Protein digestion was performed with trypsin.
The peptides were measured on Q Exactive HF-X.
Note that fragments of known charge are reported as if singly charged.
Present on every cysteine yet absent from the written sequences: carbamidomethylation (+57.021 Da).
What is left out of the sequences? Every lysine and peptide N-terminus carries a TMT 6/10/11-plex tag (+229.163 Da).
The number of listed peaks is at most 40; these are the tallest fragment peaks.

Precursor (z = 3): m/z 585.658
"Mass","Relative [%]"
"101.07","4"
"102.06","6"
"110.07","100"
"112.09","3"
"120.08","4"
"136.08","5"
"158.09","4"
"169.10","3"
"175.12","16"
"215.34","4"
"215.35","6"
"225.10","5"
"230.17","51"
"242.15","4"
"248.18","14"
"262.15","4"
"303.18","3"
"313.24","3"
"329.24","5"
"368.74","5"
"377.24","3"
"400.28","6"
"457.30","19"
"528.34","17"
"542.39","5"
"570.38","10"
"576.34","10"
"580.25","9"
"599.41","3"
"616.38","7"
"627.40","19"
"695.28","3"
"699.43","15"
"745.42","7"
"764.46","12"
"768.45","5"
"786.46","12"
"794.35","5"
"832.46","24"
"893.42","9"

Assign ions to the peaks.
175.12 (y1+ +R); 262.15 (y2+ +S); 616.38 (y5+ +LQI); 745.42 (y6+ +E); 832.46 (y7+ +S); 329.24 (b1+ +V); 400.28 (b2+ +A); 457.30 (b3+ +G); 570.38 (b4+ +I); 699.43 (b5+ +E); 786.46 (b6+ +S); 158.09 (y1-NH3+); 768.45 (b6-H2O+); 542.39 (a4+); 225.10 (SH internal); 242.15 (LQ internal); 101.07 (imm(Q)); 102.06 (imm(E)); 110.07 (imm(H)); 112.09 (imm(R-NH3)); 230.17 (cleaved tag)

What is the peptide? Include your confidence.
VAGIESHSELQISR, 0.99

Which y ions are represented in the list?
y1, y2, y5, y6 and y7.

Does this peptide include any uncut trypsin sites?
Count: 0.